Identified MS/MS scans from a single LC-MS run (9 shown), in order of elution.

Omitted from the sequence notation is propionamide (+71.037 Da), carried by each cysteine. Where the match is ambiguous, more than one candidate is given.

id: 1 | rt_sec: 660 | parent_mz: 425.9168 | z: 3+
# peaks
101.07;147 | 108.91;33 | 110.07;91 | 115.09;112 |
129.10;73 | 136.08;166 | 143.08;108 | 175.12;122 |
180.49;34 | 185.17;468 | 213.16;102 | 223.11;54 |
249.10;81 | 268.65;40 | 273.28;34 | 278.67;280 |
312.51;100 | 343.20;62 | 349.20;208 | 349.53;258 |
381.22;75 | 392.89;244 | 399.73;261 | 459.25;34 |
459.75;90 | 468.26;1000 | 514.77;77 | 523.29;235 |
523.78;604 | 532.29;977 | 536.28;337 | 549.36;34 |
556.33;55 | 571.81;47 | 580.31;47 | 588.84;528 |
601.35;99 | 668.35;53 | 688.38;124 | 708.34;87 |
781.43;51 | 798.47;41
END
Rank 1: VLQHLEGRPAR
How sure: 99%
Mods: none; Neutral mass: 1274.729 Da
Peak identities: imm Q (101.07), imm H (110.07), y1+ (175.12), a2+ (185.17), b2+ (213.16), y5++ (278.67), y8+++ (312.51), y10+++ (392.89), y7++ (399.73), y8-NH3++ (459.75), y8++ (468.26), y9-H2O++ (523.29), y9-NH3++ (523.78), y9++ (532.29), y5+ (556.33), y10++ (588.84), y6-NH3+ (668.35), y7+ (798.47)

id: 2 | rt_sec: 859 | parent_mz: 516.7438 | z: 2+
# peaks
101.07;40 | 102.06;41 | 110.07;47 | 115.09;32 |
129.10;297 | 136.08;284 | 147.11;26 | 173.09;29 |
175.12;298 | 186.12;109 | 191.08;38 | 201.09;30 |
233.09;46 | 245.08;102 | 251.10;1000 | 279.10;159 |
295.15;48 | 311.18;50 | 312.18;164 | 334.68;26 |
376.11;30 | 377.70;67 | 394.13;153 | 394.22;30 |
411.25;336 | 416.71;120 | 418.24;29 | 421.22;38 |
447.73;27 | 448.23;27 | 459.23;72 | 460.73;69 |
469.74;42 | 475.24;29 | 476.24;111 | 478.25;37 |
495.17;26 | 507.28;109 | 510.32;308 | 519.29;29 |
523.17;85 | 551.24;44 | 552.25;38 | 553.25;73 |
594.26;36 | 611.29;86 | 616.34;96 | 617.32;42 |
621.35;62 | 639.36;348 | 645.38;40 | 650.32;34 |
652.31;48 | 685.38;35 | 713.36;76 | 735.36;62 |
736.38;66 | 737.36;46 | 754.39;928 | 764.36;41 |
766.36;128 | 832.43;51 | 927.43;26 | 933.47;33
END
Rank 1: DYDEVVHR
How sure: 99%
Mods: none; Neutral mass: 1031.473 Da
Peak identities: imm E (102.06), imm H (110.07), imm Y (136.08), y1+ (175.12), int(DE) (245.08), a2+ (251.10), b2+ (279.10), y2-NH3+ (295.15), y5-H2O++ (311.18), y2+ (312.18), b3-H2O+ (376.11), y6++ (377.70), b3+ (394.13), y3-NH3+ (394.22), y3+ (411.25), y7++ (459.23), a4+ (495.17), y4+ (510.32), b4+ (523.17), y5-H2O+ (621.35), y5+ (639.36), y6-H2O+ (736.38), y6-NH3+ (737.36), y6+ (754.39)

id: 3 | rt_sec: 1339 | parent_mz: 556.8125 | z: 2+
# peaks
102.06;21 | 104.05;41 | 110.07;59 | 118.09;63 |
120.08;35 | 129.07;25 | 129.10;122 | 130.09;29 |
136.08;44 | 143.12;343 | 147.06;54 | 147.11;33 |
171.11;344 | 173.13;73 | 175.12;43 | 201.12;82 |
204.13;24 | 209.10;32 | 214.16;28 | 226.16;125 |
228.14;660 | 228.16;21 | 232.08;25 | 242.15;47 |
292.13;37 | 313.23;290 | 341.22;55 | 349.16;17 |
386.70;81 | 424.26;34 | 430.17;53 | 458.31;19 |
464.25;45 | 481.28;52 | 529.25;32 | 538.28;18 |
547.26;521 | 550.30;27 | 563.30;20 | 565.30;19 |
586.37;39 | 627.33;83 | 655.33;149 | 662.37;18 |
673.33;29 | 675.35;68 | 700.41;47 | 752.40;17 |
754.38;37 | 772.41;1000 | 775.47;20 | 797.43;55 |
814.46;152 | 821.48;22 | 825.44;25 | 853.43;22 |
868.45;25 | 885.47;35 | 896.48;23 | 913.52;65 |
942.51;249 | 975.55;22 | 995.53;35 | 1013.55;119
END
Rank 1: VAGLPKPTGCV
How sure: 99%
Mods: only the fixed ones; Neutral mass: 1111.610 Da
Peak identities: y1+ (118.09), int(AG) (129.07), a2+ (143.12), b2+ (171.11), int(PK) (226.16), b3+ (228.14), int(GC) (232.08), int(AGL) (242.15), y2+ (292.13), a4+ (313.23), b4+ (341.22), y3+ (349.16), y7++ (386.70), int(PKPT) (424.26), int(PKPTG) (481.28), y5-H2O+ (529.25), y5+ (547.26), int(PKPTGC) (655.33), y6+ (675.35), y7-H2O+ (754.38), y7+ (772.41), b9+ (821.48), y8-NH3+ (868.45), y8+ (885.47), y9+ (942.51), b10+ (995.53), y10+ (1013.55)

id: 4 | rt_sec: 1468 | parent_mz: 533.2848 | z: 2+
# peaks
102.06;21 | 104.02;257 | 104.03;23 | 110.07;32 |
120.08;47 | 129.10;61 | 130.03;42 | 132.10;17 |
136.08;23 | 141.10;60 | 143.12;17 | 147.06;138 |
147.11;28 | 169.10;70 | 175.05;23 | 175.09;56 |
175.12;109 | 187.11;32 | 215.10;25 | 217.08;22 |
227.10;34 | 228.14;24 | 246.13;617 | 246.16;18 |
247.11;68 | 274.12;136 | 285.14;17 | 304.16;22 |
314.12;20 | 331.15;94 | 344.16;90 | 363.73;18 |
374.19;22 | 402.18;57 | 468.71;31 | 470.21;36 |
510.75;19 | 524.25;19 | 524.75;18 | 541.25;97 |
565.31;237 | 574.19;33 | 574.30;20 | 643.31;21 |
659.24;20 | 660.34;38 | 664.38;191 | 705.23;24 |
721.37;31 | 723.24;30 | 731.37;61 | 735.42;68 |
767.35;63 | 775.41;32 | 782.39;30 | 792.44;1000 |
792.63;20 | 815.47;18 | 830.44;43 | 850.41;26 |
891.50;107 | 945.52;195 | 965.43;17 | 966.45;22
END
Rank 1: CVGAVGFSVR
How sure: 99%
Mods: only the fixed ones; Neutral mass: 1064.555 Da
Peak identities: imm F (120.08), a1+ (147.06), int(SV-H2O) (169.10), y1+ (175.12), int(SV) (187.11), int(VGA) (228.14), a2+ (246.13), b2+ (274.12), b3+ (331.15), a4+ (374.19), b4+ (402.18), y5+ (565.31), y6+ (664.38), y7+ (735.42), y8-NH3+ (775.41), y8+ (792.44), y9+ (891.50)

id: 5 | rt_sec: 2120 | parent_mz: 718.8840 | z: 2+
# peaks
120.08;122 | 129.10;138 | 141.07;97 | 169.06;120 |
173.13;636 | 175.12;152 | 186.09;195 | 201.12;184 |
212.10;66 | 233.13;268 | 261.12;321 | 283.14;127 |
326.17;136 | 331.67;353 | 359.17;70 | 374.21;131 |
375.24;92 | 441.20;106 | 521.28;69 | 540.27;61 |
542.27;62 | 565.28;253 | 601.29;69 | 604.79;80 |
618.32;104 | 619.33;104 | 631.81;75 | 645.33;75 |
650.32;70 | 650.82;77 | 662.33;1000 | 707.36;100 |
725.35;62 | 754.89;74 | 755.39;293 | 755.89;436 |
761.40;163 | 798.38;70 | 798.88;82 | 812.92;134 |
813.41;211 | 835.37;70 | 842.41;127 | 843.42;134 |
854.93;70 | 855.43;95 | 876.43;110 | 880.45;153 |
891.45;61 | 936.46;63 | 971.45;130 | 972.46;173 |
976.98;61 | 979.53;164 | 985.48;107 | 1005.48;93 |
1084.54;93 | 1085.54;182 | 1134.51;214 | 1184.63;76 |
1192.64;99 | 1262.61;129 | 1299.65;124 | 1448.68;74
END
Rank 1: FPNVVTSLQFER
How sure: 90%
Mods: none; Neutral mass: 1435.753 Da
Peak identities: imm F (120.08), y1+ (175.12), b3+ (359.17), y6-H2O+ (761.40), y7+ (880.45), y8+ (979.53), y10+ (1192.64)
Likely co-fragmented peptide: ANPYIFWKEEDVPGGFER/3 at m/z 718.68, with b2+ (186.09), b3+ (283.14), y5+ (565.28), y6+ (662.33), y8+ (876.43), y10+ (1134.51), y11+ (1262.61), y12+ (1448.68)

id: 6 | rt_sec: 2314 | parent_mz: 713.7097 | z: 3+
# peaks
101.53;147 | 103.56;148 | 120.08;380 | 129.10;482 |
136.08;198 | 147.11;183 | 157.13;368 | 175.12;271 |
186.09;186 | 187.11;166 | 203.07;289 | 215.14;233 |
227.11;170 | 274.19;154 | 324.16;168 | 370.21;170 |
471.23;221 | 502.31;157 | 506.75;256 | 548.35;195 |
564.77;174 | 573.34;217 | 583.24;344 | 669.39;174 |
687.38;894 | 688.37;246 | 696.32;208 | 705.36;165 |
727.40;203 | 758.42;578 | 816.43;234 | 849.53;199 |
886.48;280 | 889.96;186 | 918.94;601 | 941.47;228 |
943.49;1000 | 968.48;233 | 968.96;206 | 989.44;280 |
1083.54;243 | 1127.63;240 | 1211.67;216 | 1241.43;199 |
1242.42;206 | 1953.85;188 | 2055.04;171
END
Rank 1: ELGDDAIQVAAIGQAGENLVR
How sure: 90%
Mods: none; Neutral mass: 2138.107 Da
Peak identities: y1+ (175.12), a2+ (215.14), y2+ (274.19), b6-H2O+ (583.24), y6+ (687.38), b7-H2O+ (696.32), y7+ (758.42), y8+ (886.48), b9+ (941.47), b11+ (1083.54), y11+ (1127.63)

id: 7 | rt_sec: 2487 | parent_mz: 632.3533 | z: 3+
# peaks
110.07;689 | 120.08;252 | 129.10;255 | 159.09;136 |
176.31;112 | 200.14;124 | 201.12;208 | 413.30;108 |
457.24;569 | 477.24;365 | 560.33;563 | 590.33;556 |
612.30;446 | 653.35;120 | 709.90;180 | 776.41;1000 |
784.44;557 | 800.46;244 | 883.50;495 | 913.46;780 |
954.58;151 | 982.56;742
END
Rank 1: RLESLANVVHWLSSGAR
How sure: 90%
Mods: none; Neutral mass: 1894.038 Da
Peak identities: imm H (110.07), imm W (159.09), int(SL) (201.12), y8++ (457.24), y5+ (477.24), b10++ (560.33), y6+ (590.33), b11++ (653.35), b12++ (709.90), y7+ (776.41), b7+ (784.44), b8+ (883.50), y8+ (913.46), a9+ (954.58), b9+ (982.56)

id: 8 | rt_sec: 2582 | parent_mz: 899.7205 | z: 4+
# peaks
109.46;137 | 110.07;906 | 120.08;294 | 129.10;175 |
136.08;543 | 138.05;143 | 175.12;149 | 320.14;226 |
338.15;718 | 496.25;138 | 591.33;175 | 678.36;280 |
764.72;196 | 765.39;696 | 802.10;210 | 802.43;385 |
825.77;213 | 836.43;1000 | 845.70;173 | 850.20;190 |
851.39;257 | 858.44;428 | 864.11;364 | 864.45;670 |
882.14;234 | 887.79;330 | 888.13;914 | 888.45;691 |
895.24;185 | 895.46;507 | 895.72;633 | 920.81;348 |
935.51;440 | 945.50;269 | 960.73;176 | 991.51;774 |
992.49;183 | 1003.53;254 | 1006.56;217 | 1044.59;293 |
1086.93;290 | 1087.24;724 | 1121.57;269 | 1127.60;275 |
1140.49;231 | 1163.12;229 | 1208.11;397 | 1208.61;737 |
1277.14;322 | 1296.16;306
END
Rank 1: EAHPNALVLVHPECRPEVIDLADAVASTTGMIR
How sure: 90%
Mods: only the fixed ones; Neutral mass: 3594.853 Da
Peak identities: imm H (110.07), y1+ (175.12), b3-H2O+ (320.14), b3+ (338.15), b11++ (591.33), y6+ (678.36), y7+ (765.39), b21+++ (802.10), b21+++ isotope (802.43), b22+++ (825.77), y8+ (836.43), b23+++ (864.11), b24+++ (887.79), b24+++ isotope (888.13), precursor-NH3++++ (895.46), precursor-NH3++++ isotope (895.72), b25+++ (920.81), y9+ (935.51), b9+ (945.50), b10+ (1044.59), y30+++ (1086.93), y11+ (1121.57), y22++ (1208.11), y22++ isotope (1208.61)

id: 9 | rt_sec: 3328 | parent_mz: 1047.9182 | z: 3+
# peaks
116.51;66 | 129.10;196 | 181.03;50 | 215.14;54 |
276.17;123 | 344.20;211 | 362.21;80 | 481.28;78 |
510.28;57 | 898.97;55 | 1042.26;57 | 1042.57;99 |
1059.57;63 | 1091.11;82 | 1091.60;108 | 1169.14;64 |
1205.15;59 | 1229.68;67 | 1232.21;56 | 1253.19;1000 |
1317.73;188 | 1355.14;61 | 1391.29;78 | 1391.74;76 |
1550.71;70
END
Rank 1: LTFFKPAGVPLRDLEEVGLTVEELEAIR
How sure: 90%
Mods: none; Neutral mass: 3140.733 Da
Peak identities: b2+ (215.14), int(FK) (276.17), b3-H2O+ (344.20), b3+ (362.21), b9++ (481.28), y16-H2O++ (898.97), y18++ (1042.57), y9+ (1059.57), y19++ (1091.11), y21++ (1169.14), y11+ (1229.68), y23++ (1253.19)

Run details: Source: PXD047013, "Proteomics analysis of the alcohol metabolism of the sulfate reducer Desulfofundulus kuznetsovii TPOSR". Sampled organism(s): Desulfofundulus sp. TPOSR. Sample conditions: strain: TPOSR (DSM 110707); genome: GCF_011393055.1; material: cells; treatment: lactate (20 mM) as electron donor; time: mid-exponential phase. Proteins were subjected to digestion with trypsin. Fragmentation by HCD; spectra measured on Orbitrap Exploris 480.